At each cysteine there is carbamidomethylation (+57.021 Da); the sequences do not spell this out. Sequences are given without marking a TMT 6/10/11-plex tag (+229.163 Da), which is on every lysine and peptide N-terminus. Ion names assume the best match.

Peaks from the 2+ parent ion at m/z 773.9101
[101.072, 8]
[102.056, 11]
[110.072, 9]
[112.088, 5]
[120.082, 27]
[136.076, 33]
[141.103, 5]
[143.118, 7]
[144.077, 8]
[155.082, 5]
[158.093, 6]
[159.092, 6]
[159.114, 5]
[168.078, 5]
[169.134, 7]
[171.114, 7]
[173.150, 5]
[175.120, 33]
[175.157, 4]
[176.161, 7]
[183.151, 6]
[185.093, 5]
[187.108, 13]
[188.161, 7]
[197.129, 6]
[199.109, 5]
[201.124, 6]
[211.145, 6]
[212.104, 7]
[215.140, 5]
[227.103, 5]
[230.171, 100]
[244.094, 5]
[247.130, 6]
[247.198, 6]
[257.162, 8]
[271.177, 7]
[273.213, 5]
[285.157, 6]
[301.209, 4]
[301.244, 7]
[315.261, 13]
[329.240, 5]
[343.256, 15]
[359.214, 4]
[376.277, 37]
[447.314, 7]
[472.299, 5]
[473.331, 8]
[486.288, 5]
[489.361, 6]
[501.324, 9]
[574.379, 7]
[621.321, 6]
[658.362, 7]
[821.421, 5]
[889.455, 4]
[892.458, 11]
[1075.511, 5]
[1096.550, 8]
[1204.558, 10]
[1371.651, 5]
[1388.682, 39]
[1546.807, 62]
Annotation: 230.171 -> tag ion, 1546.807 -> p, 136.076 -> Y immonium, 175.120 -> y1, 120.082 -> F immonium, 343.256 -> b1, 315.261 -> a1, 892.458 -> b6, 102.056 -> E immonium, 1204.558 -> y10, 501.324 -> a3, 1096.550 -> b8, 271.177 -> y2-NH3, 658.362 -> b4, 158.093 -> y1-NH3, 1075.511 -> y9, 112.088 -> R-NH3 immonium, 821.421 -> b5, 472.299 -> b2, 889.455 -> y7
Top hit: IEGEYAFGYLR (0.99)
Modified residues: only the fixed ones; Monoisotopic mass: 1545.8030 Da; Precursor mass error: +1.7 ppm; Share of listed intensity explained: 53%; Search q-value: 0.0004; Protein: Peptide chain release factor 2 (prfB, A0AAE5ZBJ8); Protein positions: 185-195; Measured neutral mass: 1545.806 Da; Residues the ladder does not order: G3-E4, F7-G8, Y9-L10

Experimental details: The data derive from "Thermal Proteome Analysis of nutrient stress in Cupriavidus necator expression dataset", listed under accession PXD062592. Origin (species): Cupriavidus necator H16. Experimental condition: strain: H16; material: cells. Enzyme used for proteolysis: trypsin. Run on Q Exactive. Where isotope peaks gave a fragment's charge, it was converted to its singly charged m/z.